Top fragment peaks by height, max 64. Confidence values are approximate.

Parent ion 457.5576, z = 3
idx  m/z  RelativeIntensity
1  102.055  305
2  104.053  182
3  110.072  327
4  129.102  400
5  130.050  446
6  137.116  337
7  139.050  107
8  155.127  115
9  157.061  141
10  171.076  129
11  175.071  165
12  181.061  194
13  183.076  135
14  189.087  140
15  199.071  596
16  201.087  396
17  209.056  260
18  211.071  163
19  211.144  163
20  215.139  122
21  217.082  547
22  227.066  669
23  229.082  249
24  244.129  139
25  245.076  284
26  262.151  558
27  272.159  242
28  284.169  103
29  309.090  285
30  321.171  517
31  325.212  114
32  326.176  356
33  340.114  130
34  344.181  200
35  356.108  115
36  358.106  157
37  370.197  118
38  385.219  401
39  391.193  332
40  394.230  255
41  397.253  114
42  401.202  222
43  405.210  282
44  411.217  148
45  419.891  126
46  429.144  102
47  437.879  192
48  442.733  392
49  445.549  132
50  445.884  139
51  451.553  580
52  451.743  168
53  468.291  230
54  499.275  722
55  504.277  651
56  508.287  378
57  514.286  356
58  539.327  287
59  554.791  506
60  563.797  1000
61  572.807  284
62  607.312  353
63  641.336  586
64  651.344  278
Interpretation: [Acetyl]-DSELDKHLESR
Chance of being right: 0.99
Modified residues: acetylation on the N-terminus
Formula: C56H91N17O23
Theoretical neutral mass: 1369.6474 Da
Matched intensity: 54%
Precursor neutral mass: 1369.651 Da
Order taken from the database: S10-R11
Fragment annotation: {"E immonium": 102.055, "H immonium": 110.072, "a1": 130.050, "a2": 217.082, "b2-H2O": 227.066, "y4-NH3^2": 244.129, "b2": 245.076, "y2": 262.151, "y5^2": 321.171, "b3-H2O": 356.108, "y6^2": 385.219, "y3": 391.193, "y10^3": 405.210, "y7^2": 442.733, "precursor-H2O^3": 451.553, "y8^2": 499.275, "y4": 504.277, "internal KHLE": 508.287, "y9-H2O^2": 554.791, "y9^2": 563.797, "y10^2": 607.312, "y5": 641.336}

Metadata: Taxonomy: Homo sapiens. The protease here was trypsin. Which fragmentation method? HCD.